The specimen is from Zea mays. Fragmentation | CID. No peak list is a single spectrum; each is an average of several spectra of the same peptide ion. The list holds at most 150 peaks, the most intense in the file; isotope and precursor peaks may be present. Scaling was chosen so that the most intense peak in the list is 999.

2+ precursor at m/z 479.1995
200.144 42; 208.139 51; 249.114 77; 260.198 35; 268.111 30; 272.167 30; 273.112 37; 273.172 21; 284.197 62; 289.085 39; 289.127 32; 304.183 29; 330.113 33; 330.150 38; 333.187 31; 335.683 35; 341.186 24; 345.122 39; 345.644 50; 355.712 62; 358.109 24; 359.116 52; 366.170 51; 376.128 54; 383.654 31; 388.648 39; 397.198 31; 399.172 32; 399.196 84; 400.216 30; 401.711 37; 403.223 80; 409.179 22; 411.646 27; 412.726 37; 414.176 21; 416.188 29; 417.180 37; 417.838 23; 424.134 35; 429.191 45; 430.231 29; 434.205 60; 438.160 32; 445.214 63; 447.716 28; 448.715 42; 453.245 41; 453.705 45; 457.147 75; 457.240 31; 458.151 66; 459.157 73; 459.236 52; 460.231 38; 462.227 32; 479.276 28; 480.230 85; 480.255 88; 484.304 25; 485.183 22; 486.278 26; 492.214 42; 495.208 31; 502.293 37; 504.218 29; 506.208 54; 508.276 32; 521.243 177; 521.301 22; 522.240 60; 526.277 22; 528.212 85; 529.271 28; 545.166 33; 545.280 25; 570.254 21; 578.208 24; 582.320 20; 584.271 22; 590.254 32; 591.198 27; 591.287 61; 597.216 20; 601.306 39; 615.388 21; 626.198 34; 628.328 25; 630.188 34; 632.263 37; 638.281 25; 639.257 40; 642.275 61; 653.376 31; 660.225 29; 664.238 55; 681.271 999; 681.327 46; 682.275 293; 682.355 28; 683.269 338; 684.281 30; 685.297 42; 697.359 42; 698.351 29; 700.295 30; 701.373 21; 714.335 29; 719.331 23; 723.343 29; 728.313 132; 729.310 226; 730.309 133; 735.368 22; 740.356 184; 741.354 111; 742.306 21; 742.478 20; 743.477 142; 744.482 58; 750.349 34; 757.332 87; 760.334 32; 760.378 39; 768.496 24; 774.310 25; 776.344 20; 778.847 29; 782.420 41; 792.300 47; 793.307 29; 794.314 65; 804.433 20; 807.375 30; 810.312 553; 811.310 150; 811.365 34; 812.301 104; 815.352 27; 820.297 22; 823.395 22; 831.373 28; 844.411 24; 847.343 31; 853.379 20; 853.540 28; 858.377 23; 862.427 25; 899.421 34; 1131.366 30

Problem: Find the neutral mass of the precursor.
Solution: Multiplying (m/z − 1.00728) by 2 gives a neutral mass of 956.384 Da.

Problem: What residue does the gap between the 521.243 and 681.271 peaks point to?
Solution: The step is 160.028; cysteine (C) with carbamidomethylation has residue mass 160.031 and matches it.

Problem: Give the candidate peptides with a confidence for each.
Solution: FEC[+57.0215]SQMR, 99%

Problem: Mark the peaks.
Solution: y(3)+ = 434.205 | y(4)+ = 521.243 | y(5)+ = 681.271 | y(6)+ = 810.312 | y(2)-NH3+ = 289.127 | y(3)-NH3+ = 417.180 | y(4)-NH3+ = 504.218 | y(5)-NH3+ = 664.238 | y(6)-H2O+ = 792.300 | a(2)+ = 249.114 | int(C[+57.0215]SQ) = 376.128 | y(4)+ M+1 = 522.240 | y(5)+ M+1 = 682.275 | y(6)-H2O+ M+1 = 793.307 | y(6)+ M+1 = 811.310 | y(6)+ M+2 = 812.301